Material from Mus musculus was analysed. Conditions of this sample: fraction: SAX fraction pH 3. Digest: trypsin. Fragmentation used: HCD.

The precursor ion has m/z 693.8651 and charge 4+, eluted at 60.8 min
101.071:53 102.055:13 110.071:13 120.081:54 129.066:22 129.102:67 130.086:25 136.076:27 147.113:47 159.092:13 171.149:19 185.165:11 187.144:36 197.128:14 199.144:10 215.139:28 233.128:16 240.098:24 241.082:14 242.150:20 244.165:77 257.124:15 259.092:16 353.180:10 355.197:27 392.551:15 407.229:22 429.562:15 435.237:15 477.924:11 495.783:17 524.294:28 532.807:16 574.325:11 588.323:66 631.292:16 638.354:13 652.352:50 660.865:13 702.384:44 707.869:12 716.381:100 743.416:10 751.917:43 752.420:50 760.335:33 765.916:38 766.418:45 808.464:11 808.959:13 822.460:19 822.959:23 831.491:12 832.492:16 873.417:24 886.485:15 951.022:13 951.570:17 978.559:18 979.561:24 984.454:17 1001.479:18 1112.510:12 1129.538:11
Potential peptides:
  QRHERLVAGQQQVLQQLEEEEPK (confidence 0.99)
Molecular formula: C117H194N38O40; Mass error: -0.1 ppm; Explained intensity: 61%; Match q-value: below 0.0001; Protein match: 1-phosphatidylinositol 4,5-bisphosphate phosphodiesterase beta-3 (Plcb3, P51432); Organism: Mus musculus; Neutral mass: 2771.431 Da; Order taken from the database: Q1-A8
Fragment matches: 147.113 [y1 +K], 244.165 [y2 +P], 631.292 [y5 +EEE], 760.335 [y6 +E], 873.417 [y7 +L], 1001.479 [y8 +Q], 1129.538 [y9 +Q], 495.783 [b8(2+)], 524.294 [b9(2+) +G], 588.323 [b10(2+) +Q], 392.551 [b10(3+)], 652.352 [b11(2+) +Q], 435.237 [b11(3+)], 716.381 [b12(2+) +Q], 477.924 [b12(3+)], 765.916 [b13(2+) +V], 822.460 [b14(2+) +L], 886.485 [b15(2+) +Q], 129.102 [y1-18], 130.086 [y1-17], 355.197 [y3-18], 984.454 [y8-17], 1112.510 [y9-17], 707.869 [b12-17(2+)], 101.071 [a1], 129.066 [internal AG], 241.082 [internal EE-18], 242.150 [internal LQ], 257.124 [internal QQ], 259.092 [internal EE], 102.055 [imm E], 110.071 [imm H], 766.418 [b13(2+) M+1], 822.959 [b14(2+) M+1]